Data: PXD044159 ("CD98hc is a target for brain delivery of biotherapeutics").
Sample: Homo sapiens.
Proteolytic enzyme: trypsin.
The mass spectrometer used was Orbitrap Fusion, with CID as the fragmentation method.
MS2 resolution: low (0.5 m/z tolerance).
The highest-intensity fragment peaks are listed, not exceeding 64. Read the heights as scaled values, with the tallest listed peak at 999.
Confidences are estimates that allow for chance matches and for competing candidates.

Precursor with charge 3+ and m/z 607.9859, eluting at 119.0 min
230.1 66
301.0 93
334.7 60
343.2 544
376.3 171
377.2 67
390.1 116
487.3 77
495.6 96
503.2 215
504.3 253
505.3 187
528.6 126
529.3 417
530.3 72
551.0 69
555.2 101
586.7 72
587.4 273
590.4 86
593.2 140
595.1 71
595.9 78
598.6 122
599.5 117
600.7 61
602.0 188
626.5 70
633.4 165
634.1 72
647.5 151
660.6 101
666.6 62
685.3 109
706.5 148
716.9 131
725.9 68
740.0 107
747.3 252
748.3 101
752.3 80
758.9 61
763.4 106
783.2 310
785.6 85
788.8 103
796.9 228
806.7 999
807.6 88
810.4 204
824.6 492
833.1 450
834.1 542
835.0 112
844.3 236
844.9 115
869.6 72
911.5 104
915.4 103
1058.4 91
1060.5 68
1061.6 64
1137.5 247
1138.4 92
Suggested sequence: [+229.1629]-C[+57.0215]LPFFQDRPWAR
Match confidence: confident
Modifications: a TMT 6/10/11-plex tag on the N-terminus and carbamidomethylation on C1
Molecular formula: C82[13C]4H125N22[15N]O19S
From protein: Laminin subunit gamma-3 (LAMC3, Q9Y6N6)
Residues: 304-315
Species: Homo sapiens
Measured neutral mass: 1820.936 Da
Stretches of unproven order: P3-F4, F5-D7, P9-W10
Labelled peaks: 343.2 y5++, 390.1 b1, 503.2 b2, 529.3 y4, 530.3 y4 iso1, 602.0 precursor-H2O+++, 647.5 b8++, 660.6 y10++, 685.3 y5, 716.9 y11++, 747.3 b4, 748.3 b4 iso1, 788.8 b10++, 824.6 b11++, 1137.5 b7, 1138.4 b7 iso1